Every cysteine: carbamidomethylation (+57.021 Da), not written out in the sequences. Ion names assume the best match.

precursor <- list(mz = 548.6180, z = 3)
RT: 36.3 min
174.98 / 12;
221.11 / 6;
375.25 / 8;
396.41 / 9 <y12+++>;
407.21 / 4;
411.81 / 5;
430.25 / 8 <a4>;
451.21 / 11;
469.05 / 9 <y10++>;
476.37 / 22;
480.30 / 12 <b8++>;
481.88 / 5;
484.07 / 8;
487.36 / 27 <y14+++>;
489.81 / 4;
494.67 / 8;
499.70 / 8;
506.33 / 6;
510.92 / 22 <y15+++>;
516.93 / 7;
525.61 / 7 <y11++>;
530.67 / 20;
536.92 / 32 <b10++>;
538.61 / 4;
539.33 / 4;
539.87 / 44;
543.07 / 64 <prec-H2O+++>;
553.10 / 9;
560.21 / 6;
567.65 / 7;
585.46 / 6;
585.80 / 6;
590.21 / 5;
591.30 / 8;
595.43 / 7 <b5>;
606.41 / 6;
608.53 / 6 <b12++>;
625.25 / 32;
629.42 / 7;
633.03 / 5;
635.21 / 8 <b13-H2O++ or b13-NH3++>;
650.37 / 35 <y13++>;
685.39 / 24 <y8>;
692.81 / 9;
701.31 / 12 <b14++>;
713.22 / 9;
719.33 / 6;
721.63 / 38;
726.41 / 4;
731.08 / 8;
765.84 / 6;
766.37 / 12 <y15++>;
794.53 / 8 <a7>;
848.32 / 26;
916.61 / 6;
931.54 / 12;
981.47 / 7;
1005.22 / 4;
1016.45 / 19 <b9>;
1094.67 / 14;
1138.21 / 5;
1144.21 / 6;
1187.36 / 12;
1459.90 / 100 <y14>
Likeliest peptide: LACLHLNHGGAAANPK
Match probability: 99%
Other contenders: n/a
Chemical formula: C70H114N24O20S
Error: -2.4 ppm
Matched intensity: 48%
Bonds covered: 11 of 15
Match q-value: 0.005
Order not shown by the fragments: N7-H8, A13-N14, P15-K16

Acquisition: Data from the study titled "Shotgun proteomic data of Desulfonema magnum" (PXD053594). The sample is from Desulfonema magnum str. Montpellier. Sample details: material: cells; medium: propionate; extract: whole-cell lysate, in-solution tryptic digest (shotgun). The enzyme used for digestion was trypsin. The experiment used Bruker Daltonics amaZon series as its mass spectrometer. The fragment scans are low resolution (about ±0.5 m/z).